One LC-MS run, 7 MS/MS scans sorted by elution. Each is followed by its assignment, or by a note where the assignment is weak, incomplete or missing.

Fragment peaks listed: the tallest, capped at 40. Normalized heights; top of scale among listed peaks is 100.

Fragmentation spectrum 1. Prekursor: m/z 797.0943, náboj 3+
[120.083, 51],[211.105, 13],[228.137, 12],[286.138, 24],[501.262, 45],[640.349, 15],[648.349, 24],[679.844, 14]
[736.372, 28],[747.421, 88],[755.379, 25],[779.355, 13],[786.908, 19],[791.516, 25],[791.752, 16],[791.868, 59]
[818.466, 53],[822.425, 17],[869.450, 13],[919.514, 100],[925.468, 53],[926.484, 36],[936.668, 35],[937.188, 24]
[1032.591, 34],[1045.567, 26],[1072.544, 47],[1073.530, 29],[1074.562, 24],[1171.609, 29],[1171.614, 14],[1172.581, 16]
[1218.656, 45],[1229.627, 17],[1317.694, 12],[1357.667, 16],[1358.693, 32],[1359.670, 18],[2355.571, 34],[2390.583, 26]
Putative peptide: ARPLSDDLGFVGEITAVDTSVVK
Confidence: 90%
Alternative assignments: n/a
Elemental formula: C105H173N27O36; Stretches of unproven order: A1-D6, L8-G9, G12-E13, D18-K23
Assigned peaks:
m/z 120.08: imm F
m/z 286.14: internal DLG
m/z 640.35: b6
m/z 648.35: y6
m/z 747.42: y7
m/z 755.38: b7
m/z 818.47: y8
m/z 919.51: y9
m/z 925.47: b9
m/z 1032.59: y10
m/z 1072.54: b10
m/z 1171.61: b11
m/z 1218.66: y12
m/z 1357.67: b13

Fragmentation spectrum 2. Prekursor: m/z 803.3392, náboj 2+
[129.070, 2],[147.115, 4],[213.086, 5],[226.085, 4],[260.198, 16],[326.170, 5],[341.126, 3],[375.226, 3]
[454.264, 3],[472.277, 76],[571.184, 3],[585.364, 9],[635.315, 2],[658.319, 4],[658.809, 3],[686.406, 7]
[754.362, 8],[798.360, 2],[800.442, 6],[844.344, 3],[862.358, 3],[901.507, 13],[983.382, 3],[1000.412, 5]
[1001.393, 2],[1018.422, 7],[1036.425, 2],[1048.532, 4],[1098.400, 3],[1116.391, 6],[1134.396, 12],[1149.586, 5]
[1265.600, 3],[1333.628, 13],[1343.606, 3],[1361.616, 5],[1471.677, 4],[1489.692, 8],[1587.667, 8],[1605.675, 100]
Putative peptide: SSS(+79.97)DTM(+15.99)TNTLPDLK
Confidence: 65%
Alternative assignments: SS(+79.97)SDTM(+15.99)TNTLPDLK, 15%; S(+79.97)SSDTM(+15.99)TNTLPDLK, 15%
The site of the modification is ambiguous.
Assigned peaks for the leading candidate:
m/z 147.12: y1
m/z 213.09: internal PD
m/z 260.20: y2
m/z 326.17: internal LPD
m/z 375.23: y3
m/z 454.26: y4-H2O
m/z 472.28: y4
m/z 585.36: y5
m/z 686.41: y6
m/z 754.36: p-H3PO4++
m/z 800.44: y7
m/z 901.51: y8
m/z 1036.43: b10-H3PO4
m/z 1048.53: y9
m/z 1116.39: b10-H2O
m/z 1134.40: b10
m/z 1149.59: y10
m/z 1333.63: y12-H3PO4
m/z 1361.62: b13-H3PO4
m/z 1605.68: p

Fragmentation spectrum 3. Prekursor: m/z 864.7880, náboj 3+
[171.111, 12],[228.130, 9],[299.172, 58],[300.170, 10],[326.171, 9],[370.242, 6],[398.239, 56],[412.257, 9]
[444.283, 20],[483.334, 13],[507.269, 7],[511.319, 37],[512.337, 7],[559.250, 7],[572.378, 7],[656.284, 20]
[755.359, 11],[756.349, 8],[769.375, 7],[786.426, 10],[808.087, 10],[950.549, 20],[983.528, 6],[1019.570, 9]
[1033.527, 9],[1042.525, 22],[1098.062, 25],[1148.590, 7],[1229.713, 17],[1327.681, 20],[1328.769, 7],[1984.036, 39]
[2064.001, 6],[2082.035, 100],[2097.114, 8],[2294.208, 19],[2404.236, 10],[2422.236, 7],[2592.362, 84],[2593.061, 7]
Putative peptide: AVQVLPVESQDVPLS(+79.97)PSGHKPLSK
Confidence: 90%
Alternative assignments: n/a
Elemental formula: C112H187N30O38P; Stretches of unproven order: A1-V2, P6-V12, P13-S15, P16-H19, P21-K24
Assigned peaks:
m/z 171.11: b2
m/z 299.17: b3
m/z 326.17: internal PVE
m/z 398.24: b4
m/z 444.28: y4
m/z 507.27: internal PSGHK
m/z 511.32: b5
m/z 572.38: y5
m/z 786.43: y15-H3PO4++
m/z 808.09: y22+++
m/z 950.55: y9
m/z 1019.57: y10-H3PO4
m/z 1098.06: y20++
m/z 1148.59: b11-H2O
m/z 1229.71: y12-H3PO4
m/z 1327.68: y12
m/z 1328.77: y13-H3PO4
m/z 1984.04: y19-H3PO4
m/z 2064.00: y19-H2O
m/z 2082.04: y19
m/z 2097.11: y20-H3PO4
m/z 2294.21: y21
m/z 2404.24: y22-H2O
m/z 2422.24: y22
m/z 2592.36: p

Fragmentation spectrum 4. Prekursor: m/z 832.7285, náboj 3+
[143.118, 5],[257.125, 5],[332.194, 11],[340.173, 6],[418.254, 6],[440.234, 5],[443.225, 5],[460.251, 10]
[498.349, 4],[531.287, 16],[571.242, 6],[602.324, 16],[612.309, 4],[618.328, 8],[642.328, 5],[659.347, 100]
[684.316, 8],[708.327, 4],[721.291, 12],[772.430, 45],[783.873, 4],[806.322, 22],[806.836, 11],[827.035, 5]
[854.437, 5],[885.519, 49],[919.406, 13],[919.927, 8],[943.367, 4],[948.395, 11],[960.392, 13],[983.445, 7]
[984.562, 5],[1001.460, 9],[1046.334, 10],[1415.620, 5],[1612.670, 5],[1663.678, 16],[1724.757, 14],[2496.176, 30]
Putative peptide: AVPTNEELM(+15.99)ESS(+79.97)QVLLGAAQGQK
Confidence: 50%
Alternative assignments: AVPTNEELM(+15.99)ES(+79.97)SQVLLGAAQGQK, 40%
The site of the modification is ambiguous.
Assigned peaks for the leading candidate:
m/z 143.12: a2
m/z 257.13: internal AQG
m/z 332.19: y3
m/z 443.23: y4-NH3
m/z 460.25: y4
m/z 531.29: y5
m/z 602.32: y6
m/z 612.31: b6
m/z 642.33: y7-NH3
m/z 659.35: y7
m/z 684.32: internal PTNEEL
m/z 772.43: y8
m/z 854.44: b8
m/z 885.52: y9
m/z 983.45: b9-H2O
m/z 1001.46: b9
m/z 1724.76: b15
m/z 2496.18: p

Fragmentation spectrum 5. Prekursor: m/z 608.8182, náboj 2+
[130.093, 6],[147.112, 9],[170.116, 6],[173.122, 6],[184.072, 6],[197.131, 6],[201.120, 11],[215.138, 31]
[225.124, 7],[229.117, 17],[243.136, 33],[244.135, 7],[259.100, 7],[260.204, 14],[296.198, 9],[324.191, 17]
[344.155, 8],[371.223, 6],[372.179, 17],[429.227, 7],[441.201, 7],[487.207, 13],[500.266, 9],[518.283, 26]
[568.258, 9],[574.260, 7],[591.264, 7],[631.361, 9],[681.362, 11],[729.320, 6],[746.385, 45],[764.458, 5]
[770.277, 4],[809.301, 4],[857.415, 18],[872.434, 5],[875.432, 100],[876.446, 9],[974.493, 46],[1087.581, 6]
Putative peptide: ELVEDIEELK
Confidence: 99%
Alternative assignments: n/a
Elemental formula: C53H89N11O21; Stretches of unproven order: E7-L9
Assigned peaks:
m/z 147.11: y1
m/z 201.12: internal VE-CO
m/z 215.14: a2
m/z 225.12: b2-H2O
m/z 229.12: internal VE
m/z 243.14: b2
m/z 324.19: b3-H2O
m/z 371.22: y3-H2O
m/z 500.27: y4-H2O
m/z 518.28: y4
m/z 568.26: b5-H2O
m/z 631.36: y5
m/z 746.39: y6
m/z 857.42: y7-H2O
m/z 875.43: y7
m/z 974.49: y8
m/z 1087.58: y9

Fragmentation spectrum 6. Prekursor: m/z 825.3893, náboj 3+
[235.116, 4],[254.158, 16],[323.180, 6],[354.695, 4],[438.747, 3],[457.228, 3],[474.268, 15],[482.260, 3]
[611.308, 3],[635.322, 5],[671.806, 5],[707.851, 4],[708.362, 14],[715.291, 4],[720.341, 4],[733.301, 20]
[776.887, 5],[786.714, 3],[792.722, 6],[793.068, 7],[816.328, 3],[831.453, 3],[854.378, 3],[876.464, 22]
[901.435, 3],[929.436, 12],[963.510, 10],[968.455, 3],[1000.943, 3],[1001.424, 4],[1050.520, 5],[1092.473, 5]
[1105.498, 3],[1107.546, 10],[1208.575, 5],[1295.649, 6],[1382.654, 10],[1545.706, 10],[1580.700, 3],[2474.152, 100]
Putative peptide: RPS(+79.97)PTNPVYSSTGSSPAPHPTTR
Confidence: 98%
Alternative assignments: n/a
Elemental formula: C102H161N32O38P; Stretches of unproven order: R1-P2, S3-N6, P7-V8, S11-T12, P16-A17, P18-H19, P20-R23
Assigned peaks:
m/z 235.12: internal PH
m/z 254.16: b2
m/z 323.18: b3-H3PO4
m/z 354.70: y6++
m/z 438.75: y8++
m/z 474.27: y4
m/z 482.26: y9++
m/z 635.32: b6-H3PO4
m/z 715.29: b6-H2O
m/z 733.30: b6
m/z 792.72: p-H3PO4+++
m/z 831.45: b8-H3PO4
m/z 876.46: y8
m/z 929.44: b8
m/z 963.51: y9
m/z 1000.94: b19++
m/z 1050.52: y10
m/z 1092.47: b9
m/z 1107.55: y11
m/z 1295.65: y13
m/z 1382.65: y14
m/z 1545.71: y15
m/z 1580.70: b15-H2O
m/z 2474.15: p

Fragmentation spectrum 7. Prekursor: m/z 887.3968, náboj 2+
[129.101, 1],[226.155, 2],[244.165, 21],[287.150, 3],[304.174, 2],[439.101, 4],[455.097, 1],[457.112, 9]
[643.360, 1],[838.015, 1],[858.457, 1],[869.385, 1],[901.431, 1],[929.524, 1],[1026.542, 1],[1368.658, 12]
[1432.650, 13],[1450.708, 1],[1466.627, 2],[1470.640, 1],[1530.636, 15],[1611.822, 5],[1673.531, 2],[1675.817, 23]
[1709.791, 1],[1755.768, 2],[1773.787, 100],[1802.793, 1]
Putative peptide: FRPLESQVS(+79.97)M(+15.99)GSDPK
Confidence: 55%
Alternative assignments: FRPLESQVSM(+15.99)GS(+79.97)DPK, 35%
The site of the modification is ambiguous.
Assigned peaks for the leading candidate:
m/z 129.10: y1-H2O
m/z 226.16: y2-H2O
m/z 244.17: y2
m/z 287.15: b2-NH3
m/z 304.17: b2
m/z 643.36: b5
m/z 858.46: b7
m/z 1026.54: b9-H3PO4
m/z 1432.65: b13-H3PO4
m/z 1470.64: y13
m/z 1530.64: b13
m/z 1773.79: p

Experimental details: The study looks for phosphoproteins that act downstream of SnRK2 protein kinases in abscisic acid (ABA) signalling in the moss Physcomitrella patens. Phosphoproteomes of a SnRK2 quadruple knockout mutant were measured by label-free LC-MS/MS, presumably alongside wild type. Phosphopeptide analysis by LC-MS/MS on a TripleTOF 5600; identification with Mascot and label-free quantification with Skyline. For digestion, trypsin was used. Instrument | TripleTOF 5600.